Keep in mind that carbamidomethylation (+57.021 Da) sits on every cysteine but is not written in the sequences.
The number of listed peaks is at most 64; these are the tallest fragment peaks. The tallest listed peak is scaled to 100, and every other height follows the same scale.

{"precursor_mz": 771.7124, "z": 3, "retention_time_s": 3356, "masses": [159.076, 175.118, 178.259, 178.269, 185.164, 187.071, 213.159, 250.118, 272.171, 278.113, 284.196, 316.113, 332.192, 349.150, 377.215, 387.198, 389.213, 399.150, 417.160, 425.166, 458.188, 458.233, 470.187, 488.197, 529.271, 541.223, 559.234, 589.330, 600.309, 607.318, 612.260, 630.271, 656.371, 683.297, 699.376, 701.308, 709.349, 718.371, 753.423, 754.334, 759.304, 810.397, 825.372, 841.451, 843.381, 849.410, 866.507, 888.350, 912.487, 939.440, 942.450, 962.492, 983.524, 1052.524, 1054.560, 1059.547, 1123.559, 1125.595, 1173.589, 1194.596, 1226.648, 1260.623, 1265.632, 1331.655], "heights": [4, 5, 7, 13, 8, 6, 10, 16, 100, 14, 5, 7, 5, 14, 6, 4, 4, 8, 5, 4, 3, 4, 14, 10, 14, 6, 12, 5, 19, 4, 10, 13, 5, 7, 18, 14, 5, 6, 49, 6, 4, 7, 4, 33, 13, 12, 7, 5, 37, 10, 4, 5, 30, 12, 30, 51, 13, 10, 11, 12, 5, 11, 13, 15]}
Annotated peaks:
- y7(2+), 377.215
- y6, 656.371
- y7, 753.423
- b7, 759.304
- y8, 866.507
- b8, 888.350
Putative IDs:
* AACQEAQEFGNQLIPPNAQVK (90%)
Calculated mass: 2312.1219 Da
Share of listed intensity explained: 9%
Bonds covered: 5 of 20
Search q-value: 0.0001
Protein: Acylglycerol kinase, mitochondrial (AGK, A0A096NFB7)
Neutral mass: 2312.115 Da
Likely interfering peptide: VLASNPIMESIGNAK (2+), giving b2 213.159, b3 284.196, y3 332.192, y4 389.213, y6 589.330, y7 718.371, y8 849.410, y9 962.492, y10 1059.547, y11 1173.589, y12 1260.623, y13 1331.655

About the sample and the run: Experimental condition: organism: Papio (baboon). Enzymatic digestion was performed using trypsin. Run on Orbitrap Fusion Lumos, fragmented with HCD.